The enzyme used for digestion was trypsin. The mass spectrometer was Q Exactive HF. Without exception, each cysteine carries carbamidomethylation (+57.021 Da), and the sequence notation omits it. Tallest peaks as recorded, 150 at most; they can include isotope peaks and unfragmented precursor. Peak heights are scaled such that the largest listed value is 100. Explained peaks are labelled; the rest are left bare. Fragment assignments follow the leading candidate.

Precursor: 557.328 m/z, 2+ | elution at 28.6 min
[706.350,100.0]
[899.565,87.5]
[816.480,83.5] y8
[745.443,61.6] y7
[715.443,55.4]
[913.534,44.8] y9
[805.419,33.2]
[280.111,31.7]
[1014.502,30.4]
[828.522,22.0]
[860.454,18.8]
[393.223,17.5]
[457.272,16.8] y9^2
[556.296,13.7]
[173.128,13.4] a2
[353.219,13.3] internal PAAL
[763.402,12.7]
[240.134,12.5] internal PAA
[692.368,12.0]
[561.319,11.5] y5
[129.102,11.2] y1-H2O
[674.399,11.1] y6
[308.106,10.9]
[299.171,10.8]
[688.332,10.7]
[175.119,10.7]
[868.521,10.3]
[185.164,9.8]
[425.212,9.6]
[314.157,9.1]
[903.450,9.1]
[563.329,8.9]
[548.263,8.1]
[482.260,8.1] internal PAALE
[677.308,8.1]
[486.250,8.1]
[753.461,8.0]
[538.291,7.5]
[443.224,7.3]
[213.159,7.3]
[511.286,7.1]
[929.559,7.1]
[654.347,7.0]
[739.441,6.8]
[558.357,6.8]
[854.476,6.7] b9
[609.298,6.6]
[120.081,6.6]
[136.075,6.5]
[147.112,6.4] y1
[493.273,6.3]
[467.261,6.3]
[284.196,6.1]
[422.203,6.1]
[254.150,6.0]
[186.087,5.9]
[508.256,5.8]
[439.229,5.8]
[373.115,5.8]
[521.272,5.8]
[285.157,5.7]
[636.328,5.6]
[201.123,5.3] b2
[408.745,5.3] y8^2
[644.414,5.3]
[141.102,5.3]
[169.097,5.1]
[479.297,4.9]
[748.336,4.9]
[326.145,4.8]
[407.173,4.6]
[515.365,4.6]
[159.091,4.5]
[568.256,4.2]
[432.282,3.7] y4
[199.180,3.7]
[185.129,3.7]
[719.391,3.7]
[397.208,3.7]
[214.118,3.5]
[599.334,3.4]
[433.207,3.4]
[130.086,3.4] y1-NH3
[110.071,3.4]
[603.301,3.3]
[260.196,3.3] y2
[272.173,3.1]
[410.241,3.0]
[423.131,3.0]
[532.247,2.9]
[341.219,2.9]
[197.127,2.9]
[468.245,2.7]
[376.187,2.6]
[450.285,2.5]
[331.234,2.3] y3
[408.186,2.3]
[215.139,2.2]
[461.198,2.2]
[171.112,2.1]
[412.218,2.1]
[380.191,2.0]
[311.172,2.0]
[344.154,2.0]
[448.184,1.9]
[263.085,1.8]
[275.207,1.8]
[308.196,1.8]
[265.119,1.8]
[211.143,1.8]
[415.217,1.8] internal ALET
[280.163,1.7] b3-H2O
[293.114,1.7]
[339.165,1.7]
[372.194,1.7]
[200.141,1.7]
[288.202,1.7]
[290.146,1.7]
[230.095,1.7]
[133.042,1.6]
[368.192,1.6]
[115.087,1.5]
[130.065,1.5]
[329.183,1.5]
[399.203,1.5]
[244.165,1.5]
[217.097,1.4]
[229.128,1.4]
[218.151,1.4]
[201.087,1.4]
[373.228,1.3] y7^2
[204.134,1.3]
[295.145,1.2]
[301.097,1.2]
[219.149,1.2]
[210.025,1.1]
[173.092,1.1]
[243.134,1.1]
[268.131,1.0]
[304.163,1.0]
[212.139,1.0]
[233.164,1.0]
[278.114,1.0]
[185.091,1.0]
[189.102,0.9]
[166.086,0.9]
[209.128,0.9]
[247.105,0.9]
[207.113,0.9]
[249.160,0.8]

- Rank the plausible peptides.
  TVPAALETALK, probability 0.99

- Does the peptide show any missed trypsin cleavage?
  It has none.